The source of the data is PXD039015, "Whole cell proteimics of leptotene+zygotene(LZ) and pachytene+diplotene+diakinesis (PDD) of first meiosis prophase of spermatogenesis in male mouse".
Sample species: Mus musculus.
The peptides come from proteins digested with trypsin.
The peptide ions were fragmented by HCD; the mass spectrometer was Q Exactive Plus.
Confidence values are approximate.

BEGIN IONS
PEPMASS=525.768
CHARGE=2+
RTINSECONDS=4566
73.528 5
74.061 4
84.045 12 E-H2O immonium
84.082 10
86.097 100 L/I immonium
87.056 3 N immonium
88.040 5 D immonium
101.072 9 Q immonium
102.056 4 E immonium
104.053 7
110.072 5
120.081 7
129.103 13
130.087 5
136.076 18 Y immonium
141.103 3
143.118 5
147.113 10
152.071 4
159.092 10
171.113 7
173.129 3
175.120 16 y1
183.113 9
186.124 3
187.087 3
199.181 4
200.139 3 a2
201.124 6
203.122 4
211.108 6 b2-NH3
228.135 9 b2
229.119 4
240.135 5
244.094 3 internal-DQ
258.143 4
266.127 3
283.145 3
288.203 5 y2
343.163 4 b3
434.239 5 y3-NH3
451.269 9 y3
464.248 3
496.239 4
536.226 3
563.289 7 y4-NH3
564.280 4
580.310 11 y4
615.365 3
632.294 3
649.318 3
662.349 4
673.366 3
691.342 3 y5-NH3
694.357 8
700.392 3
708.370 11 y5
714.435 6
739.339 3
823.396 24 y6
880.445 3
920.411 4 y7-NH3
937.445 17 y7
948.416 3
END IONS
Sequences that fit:
1. LNDQEYLR (confidence 0.99)
PTMs: none
Theoretical neutral mass: 1049.5142 Da
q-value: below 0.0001
Source protein: Kinetochore-associated protein 1 (Kntc1, Q8C3Y4)
Residues: 1756-1763
Protein's organism: Mus musculus